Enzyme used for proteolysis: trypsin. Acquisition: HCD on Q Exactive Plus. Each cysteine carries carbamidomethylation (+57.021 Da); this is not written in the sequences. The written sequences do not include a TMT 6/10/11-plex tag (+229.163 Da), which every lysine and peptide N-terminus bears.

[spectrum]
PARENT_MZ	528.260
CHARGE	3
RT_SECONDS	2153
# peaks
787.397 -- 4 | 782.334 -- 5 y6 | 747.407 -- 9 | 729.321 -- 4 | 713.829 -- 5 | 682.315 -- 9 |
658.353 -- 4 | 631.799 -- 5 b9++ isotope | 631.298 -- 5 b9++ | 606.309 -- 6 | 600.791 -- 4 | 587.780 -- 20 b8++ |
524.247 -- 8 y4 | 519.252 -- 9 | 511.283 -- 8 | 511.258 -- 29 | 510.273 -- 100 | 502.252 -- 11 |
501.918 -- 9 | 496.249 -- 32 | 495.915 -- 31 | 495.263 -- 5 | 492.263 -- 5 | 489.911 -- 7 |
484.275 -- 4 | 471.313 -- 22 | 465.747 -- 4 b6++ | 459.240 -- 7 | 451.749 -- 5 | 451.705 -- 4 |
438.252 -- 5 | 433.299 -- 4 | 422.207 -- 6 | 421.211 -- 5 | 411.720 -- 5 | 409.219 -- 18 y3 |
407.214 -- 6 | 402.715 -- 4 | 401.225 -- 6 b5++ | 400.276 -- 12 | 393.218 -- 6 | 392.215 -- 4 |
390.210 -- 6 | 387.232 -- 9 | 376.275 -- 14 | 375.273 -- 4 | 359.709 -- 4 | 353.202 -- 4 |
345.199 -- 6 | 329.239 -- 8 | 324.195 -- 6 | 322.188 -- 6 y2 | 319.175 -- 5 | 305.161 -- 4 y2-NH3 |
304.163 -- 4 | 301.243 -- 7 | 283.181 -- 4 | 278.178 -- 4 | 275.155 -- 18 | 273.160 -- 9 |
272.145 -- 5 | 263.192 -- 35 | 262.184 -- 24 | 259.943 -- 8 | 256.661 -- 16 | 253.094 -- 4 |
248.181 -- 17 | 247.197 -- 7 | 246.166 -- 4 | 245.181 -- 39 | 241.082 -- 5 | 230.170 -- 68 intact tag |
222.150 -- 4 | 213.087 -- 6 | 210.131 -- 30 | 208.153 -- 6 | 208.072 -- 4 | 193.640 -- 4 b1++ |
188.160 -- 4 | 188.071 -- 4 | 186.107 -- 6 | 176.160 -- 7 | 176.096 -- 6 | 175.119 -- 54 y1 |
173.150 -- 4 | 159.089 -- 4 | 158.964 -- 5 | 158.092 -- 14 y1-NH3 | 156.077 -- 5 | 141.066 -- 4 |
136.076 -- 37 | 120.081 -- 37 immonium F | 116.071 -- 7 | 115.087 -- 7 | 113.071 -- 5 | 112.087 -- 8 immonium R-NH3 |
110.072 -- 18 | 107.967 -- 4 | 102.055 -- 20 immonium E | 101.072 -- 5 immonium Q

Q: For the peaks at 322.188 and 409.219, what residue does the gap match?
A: Difference 87.031, in line with serine (S) (residue mass 87.032).

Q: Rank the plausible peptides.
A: RQGTEEEDSFR, probability 99%

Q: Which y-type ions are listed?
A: y1, y2, y3, y4 and y6.

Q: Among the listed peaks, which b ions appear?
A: b1, b5, b6, b8 and b9.